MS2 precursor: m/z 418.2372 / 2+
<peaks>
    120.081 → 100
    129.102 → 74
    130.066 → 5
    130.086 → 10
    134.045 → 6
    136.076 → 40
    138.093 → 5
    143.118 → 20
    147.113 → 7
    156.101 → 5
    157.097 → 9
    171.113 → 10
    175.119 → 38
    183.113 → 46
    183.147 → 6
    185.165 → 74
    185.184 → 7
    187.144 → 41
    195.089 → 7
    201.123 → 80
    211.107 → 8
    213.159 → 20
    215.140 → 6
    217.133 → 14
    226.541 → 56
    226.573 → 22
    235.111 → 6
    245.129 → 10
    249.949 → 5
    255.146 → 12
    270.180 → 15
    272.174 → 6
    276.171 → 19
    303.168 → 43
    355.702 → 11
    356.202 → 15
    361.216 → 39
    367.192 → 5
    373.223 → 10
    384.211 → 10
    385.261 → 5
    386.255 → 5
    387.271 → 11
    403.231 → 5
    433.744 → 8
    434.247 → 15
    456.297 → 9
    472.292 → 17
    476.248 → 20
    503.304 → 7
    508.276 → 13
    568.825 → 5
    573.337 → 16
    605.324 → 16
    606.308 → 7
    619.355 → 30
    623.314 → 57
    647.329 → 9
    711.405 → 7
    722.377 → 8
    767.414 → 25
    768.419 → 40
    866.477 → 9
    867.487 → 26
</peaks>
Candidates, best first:
#1 LVFDSVR [strong, 95%]
Mods: none
Chemical formula: C38H62N10O11
Calculated mass: 834.4600 Da
Precursor mass error: -0.1 ppm
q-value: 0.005
Observed mass: 834.460 Da
Stretches of unproven order: S5-V6
Fragment annotation: y1 +R = 175.119 | y3 +SV = 361.216 | y4 +D = 476.248 | y5 +F = 623.314 | y6 +V = 722.377 | b2 +LV = 213.159 | a2 = 185.165 | immonium F = 120.081

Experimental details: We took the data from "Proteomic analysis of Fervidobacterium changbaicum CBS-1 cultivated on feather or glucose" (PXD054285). This one is from Fervidobacterium changbaicum. Digestion of the proteins employed trypsin. These spectra were measured on Orbitrap Exploris 480.